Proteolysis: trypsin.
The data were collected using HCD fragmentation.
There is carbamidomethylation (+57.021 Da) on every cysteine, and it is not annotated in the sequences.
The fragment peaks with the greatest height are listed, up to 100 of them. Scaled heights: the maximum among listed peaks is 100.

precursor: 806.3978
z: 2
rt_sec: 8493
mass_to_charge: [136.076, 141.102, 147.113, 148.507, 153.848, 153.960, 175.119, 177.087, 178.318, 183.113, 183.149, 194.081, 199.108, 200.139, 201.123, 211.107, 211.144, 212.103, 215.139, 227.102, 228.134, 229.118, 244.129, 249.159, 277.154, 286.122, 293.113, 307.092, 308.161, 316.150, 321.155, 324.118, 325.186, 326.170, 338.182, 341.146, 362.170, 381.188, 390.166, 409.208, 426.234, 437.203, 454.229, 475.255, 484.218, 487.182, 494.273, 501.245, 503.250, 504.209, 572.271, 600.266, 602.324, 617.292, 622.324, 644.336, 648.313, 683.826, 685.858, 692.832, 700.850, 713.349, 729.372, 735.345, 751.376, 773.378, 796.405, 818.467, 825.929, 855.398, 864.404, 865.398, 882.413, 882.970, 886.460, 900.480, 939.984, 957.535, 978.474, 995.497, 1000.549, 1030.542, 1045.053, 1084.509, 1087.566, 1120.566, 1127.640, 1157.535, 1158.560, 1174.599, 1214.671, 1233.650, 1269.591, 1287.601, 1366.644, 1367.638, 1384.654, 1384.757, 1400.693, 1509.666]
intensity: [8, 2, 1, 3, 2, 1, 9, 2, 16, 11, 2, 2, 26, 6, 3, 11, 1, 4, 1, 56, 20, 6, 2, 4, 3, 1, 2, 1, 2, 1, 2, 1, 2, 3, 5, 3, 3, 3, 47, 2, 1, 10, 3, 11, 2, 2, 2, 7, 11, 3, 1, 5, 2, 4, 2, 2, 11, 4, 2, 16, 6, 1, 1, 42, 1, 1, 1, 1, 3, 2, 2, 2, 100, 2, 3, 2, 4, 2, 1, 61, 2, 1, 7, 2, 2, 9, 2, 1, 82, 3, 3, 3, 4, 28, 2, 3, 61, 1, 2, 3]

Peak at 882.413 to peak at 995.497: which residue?
Measured gap 113.084 versus residue mass 113.084: a match to leucine or isoleucine (L/I).

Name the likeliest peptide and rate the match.
#1 LNPEYIFSFYYR: near certain, 99%

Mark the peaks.
immonium Y: 136.076
y1: 175.119
internal PE-CO: 199.108
a2: 200.139
b2-NH3: 211.107
internal NP: 212.103
internal PE: 227.102
b2: 228.134
internal YI-CO: 249.159
internal YI: 277.154
internal EY: 293.113
b3-NH3: 308.161
y2-NH3: 321.155
b3: 325.186
y2: 338.182
internal NPE: 341.146
internal PEY: 390.166
a4: 426.234
b4-NH3: 437.203
b4: 454.229
y3-NH3: 484.218
y3: 501.245
internal PEYI: 503.250
internal NPEY: 504.209
b5-NH3: 600.266
b5: 617.292
y4: 648.313
y10-H2O++: 683.826
y10++: 692.832
b6-NH3: 713.349
y5: 735.345
y6-H2O: 864.404
y6: 882.413
y7-NH3: 978.474
y7: 995.497
y8: 1158.560
y9-H2O: 1269.591
y9: 1287.601
y10-H2O: 1366.644
y10-NH3: 1367.638
y10: 1384.654

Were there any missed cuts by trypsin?
No missed sites.

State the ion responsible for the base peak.
Peak at m/z 882.413, assigned y6: the last 6 residues (FSFYYR), charge 1+.

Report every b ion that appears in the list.
b2, b3, b4 and b5.